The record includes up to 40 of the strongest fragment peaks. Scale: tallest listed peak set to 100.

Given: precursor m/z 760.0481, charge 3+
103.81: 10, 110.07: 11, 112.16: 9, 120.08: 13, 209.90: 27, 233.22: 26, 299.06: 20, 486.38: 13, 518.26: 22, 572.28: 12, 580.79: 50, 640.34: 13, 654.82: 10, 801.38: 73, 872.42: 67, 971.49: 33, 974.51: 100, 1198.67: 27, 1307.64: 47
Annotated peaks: 120.08 [F immonium], 518.26 [y4], 572.28 [b8-NH3 2+], 580.79 [b8 2+], 801.38 [y7], 872.42 [y8], 971.49 [y9], 974.51 [b6], 1307.64 [b9]
Best hit: (+144.10)-AK(+144.10)DQQDEGFVAGPEQQSR, strong
Formula: C90[13C]6H152N28[15N]2O34 | Share of listed intensity explained: 71% | Bond coverage: 6 of 17 | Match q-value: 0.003 | Taxon: Triticum turgidum | Precursor neutral mass: 2277.122 Da | Residues whose order the peaks leave open: A1-D6, E7-G8, G12-E14, Q15-R18

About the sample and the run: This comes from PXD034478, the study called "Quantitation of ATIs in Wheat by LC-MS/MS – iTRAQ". Organisms in this study: Triticum aestivum and Triticum turgidum subsp. durum. Sample details: material: wholemeal flour (grain); extract: total extractable protein (50% 1-propanol, Tris-HCl, DTT), tryptic peptides; itraq mix: control cultivar (114, 116) and ATI-silenced line (115, 117). Enzyme used for proteolysis: trypsin. The instrument in this experiment was Q Exactive HF.